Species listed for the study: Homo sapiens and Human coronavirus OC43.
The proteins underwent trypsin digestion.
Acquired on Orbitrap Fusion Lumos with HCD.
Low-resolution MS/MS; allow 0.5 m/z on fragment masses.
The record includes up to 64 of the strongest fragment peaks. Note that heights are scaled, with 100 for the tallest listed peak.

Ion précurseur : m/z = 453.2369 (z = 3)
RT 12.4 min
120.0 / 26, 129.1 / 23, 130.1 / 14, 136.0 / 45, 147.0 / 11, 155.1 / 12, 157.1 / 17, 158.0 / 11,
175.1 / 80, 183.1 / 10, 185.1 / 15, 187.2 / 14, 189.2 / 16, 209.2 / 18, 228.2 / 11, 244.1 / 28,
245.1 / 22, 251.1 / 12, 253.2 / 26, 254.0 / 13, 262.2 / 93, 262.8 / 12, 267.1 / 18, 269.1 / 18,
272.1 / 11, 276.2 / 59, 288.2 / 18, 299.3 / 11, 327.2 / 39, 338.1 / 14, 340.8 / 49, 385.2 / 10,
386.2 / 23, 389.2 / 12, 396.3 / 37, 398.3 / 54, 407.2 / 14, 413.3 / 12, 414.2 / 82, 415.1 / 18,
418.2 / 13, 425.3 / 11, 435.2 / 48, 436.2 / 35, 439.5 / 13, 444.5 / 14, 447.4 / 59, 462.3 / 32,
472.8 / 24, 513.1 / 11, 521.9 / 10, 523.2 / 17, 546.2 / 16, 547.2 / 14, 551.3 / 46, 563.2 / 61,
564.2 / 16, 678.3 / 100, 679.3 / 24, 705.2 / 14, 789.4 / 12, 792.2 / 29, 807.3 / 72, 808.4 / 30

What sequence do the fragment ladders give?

The precursor ion (m/z 453.2369, charge 3+) has a neutral mass of 1356.689 Da.

Take water plus a proton (19.018) as the start and read the y series from the C-terminus:
y1 175.1: +156.1 = R
y2 288.2: +113.1 = L/I
y3 435.2: +147.0 = F
y4 563.2: +128.0 = K/Q
y5 678.3: +115.1 = D
y6 807.3: +129.0 = E
Last y ion to MH+: 550.4 = unidentified residues

b series, read from the N-terminus, starting from a proton (1.007):
b? 327.2: +326.2 = possibly Y + Y
b? 414.2: +87.0 = S
b? 551.3: +137.1 = H

These steps get as far as {326.2}SHED(K/Q)FLR, leaving the gaps open. L stands for leucine or isoleucine, which have the same mass.

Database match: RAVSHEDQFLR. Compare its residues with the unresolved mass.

326.2 Da is RAV, whose residues add up to 326.207.
The peptide's calculated mass is 1356.690 Da.

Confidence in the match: 0.99
Interpreted peaks:
y1	175.1
y2	288.2
y3	435.2
y4	563.2
y5	678.3
y6	807.3
y7(2+)	472.8
b3	327.2
b4	414.2
b5	551.3
b5(2+)	276.2
b6(2+)	340.8
b7(2+)	398.3
b8(2+)	462.3
y3-NH3	418.2
y4-NH3	546.2
a1	129.1
a4	386.2
parent-H2O(3+)	447.4
imm. F	120.0
b4 M+1	415.1
y4 M+1	564.2
y5 M+1	679.3
y6 M+1	808.4